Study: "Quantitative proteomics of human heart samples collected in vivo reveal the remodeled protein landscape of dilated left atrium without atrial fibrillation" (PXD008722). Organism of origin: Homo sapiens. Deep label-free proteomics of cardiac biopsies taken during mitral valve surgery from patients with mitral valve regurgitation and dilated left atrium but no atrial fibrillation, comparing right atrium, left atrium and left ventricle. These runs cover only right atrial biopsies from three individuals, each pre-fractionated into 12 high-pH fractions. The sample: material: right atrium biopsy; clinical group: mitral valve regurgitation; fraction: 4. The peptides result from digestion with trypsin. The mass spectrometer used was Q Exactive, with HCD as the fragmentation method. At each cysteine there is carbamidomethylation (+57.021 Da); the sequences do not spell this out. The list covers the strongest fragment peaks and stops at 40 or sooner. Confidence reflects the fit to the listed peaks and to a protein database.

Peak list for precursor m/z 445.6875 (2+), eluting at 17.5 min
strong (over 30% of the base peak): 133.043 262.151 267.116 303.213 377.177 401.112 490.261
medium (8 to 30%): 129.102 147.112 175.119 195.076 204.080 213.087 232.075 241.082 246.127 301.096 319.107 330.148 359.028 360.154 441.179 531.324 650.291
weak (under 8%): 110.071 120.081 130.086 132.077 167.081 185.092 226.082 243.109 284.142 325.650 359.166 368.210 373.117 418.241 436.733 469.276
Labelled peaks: y1 +R = 175.119; y2 +S = 262.151; y3 +D = 377.177; y4 +L = 490.261; y5 +C = 650.291; y5++ = 325.650; b2 +[-17.0265]-QE = 241.082; b3 +C = 401.112; y3-H2O = 359.166; y3-NH3 = 360.154; a2 = 213.087; a3 = 373.117; immonium C(cam) = 133.043
Peptide call: [-17.0265]-QECLDSR 0.99
Molecular formula: C34H55N11O15S
Theoretical neutral mass: 889.3600 Da
Mass error: +0.5 ppm
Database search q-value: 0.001
From protein: Proteasome subunit alpha type-1 (PSMA1, P25786)
Protein positions: 90-96